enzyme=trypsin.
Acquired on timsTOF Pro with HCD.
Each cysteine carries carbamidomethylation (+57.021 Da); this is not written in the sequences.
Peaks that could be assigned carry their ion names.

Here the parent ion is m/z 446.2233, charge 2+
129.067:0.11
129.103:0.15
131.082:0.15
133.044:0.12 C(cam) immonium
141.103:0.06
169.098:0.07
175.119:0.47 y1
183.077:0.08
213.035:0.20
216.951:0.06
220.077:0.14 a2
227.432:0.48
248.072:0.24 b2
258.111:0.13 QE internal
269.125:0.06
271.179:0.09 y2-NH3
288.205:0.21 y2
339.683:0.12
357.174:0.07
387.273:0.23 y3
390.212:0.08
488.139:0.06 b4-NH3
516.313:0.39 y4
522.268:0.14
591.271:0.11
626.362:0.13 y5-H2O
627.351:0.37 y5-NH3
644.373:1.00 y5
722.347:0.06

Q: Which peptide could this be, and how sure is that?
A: SCQEVLR
Chance of being right: 0.99

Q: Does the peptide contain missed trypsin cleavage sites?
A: No, none.